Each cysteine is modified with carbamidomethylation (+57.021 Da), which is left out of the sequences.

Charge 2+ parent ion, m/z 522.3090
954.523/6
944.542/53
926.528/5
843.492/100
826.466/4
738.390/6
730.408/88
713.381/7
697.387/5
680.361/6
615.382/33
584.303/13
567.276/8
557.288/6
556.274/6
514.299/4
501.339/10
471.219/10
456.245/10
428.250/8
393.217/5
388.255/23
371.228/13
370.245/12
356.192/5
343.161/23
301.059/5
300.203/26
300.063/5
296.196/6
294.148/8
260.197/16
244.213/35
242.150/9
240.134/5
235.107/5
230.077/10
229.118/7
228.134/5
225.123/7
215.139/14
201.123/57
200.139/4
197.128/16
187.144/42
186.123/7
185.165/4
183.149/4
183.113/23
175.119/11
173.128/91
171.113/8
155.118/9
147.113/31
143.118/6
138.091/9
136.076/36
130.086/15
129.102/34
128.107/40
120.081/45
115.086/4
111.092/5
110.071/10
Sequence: VTLDNIQLK
Probability correct: 99%
Chemical formula: C46H82N12O15
Theoretical neutral mass: 1042.6023 Da
Intensity explained: 68%
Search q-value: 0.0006
Protein's organism: Entamoeba histolytica
Ions assigned: 129.102 [y1-H2O] | 130.086 [y1-NH3] | 147.113 [y1] | 173.128 [a2] | 183.113 [b2-H2O] | 187.144 [int. TL-CO] | 197.128 [int. TL-H2O] | 200.139 [int. NI-CO] | 201.123 [b2] | 215.139 [int. TL] | 228.134 [int. NI] | 229.118 [int. LD] | 230.077 [int. DN] | 242.150 [int. IQ] | 260.197 [y2] | 296.196 [b3-H2O] | 343.161 [int. LDN] | 356.192 [int. NIQ] | 370.245 [y3-H2O] | 371.228 [y3-NH3] | 388.255 [y3] | 456.245 [int. LDNI] | 471.219 [int. DNIQ] | 501.339 [y4] | 615.382 [y5] | 713.381 [y6-NH3] | 730.408 [y6] | 826.466 [y7-NH3] | 843.492 [y7] | 926.528 [y8-H2O] | 944.542 [y8]

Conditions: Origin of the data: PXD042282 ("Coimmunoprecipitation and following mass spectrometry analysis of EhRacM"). The sample was sourced from Entamoeba histolytica HM-1:IMSS. Sample conditions: strain: HM-1:IMSS; material: trophozoites; genotype: empty vector (pEhEx-HA mock); treatment: DSP crosslinking; medium: BIS medium; extract: anti-HA co-immunoprecipitation eluate. Digested with trypsin. Acquisition was done on Orbitrap Fusion Lumos.